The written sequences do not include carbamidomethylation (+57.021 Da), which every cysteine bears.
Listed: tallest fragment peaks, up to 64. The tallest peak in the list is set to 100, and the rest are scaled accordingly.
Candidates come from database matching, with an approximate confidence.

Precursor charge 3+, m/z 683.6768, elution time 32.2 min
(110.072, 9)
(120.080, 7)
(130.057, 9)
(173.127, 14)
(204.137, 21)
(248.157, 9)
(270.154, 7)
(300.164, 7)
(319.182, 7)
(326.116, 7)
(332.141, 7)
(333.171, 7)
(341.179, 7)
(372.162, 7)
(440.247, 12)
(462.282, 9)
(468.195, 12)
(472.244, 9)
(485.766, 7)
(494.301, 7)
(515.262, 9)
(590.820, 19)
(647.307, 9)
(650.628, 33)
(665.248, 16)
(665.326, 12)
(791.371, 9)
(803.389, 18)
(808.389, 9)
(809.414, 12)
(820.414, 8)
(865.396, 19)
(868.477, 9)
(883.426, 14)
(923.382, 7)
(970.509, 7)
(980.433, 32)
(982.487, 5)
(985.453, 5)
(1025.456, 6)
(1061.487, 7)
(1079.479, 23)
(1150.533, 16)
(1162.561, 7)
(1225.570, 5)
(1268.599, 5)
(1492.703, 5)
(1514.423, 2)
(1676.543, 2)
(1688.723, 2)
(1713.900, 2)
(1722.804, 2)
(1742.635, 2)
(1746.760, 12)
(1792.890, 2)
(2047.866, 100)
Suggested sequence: TVASVVNEVAVDGSGNNTSTK
Est. probability: 90%
Chemical formula: C83H141N25O35; Precursor error: +3.1 ppm; Intensity explained: 27%; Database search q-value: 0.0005; Neutral mass: 2048.009 Da; Stretches of unproven order: T1-V6, N7-V9, S14-S19, T20-K21
Matched peaks:
- a2, 173.127
- y2, 248.157
- b4-18, 341.179
- b5-18, 440.247
- y6-17, 647.307
- y8, 808.389
- y9, 865.396
- b10, 970.509
- y10, 980.433
- y11-18, 1061.487
- y11, 1079.479
- y12, 1150.533
- y15, 1492.703

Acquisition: The sample: organism: Physcomitrella patens. Enzyme used for proteolysis: trypsin. MS/MS acquired on TripleTOF 5600.